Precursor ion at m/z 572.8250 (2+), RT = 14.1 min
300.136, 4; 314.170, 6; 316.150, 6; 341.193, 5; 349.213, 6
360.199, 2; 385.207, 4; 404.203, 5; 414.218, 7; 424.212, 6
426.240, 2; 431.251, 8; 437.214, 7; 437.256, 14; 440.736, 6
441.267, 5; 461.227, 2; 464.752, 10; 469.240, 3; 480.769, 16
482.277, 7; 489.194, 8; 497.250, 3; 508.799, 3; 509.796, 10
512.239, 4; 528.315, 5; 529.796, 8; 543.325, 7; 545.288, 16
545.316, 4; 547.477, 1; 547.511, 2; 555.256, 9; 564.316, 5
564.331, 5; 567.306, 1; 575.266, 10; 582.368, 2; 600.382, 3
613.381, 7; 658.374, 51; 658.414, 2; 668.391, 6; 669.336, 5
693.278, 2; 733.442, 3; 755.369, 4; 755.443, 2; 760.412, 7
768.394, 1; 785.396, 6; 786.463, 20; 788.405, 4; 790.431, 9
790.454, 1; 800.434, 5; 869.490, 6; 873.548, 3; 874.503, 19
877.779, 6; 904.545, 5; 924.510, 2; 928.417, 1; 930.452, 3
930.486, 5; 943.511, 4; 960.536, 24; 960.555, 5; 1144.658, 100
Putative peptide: ALSSKLNAGGAR (99%)
Elemental formula: C47H85N17O16 | Error: -0.5 ppm | Intensity explained: 49% | Bonds covered: 5 of 11 | From protein: Protein EXORDIUM-like 4 (EXL4, Q9FY71) | Taxon: Arabidopsis thaliana | Measured neutral mass: 1143.635 Da
Fragment annotation:
mz,ion
545.288,y6
658.374,y7
786.463,y8
437.256,y9++
960.536,y10
480.769,y10++
600.382,b6
414.218,y5-NH3
943.511,y10-NH3
528.315,y11-H2O++
582.368,b6-H2O
564.316,parent-NH3++
1144.658,parent
300.136,internal NAGG

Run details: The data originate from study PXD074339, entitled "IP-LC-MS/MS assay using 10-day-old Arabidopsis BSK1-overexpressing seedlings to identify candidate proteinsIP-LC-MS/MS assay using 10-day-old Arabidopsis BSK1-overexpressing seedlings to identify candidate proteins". Biological source: Arabidopsis thaliana. Sample details: material: seedlings; time: 10 days; extract: anti-GFP immunoprecipitation. Proteins were cut into peptides with trypsin. Precursors were fragmented using CID; instrument: timsTOF Pro.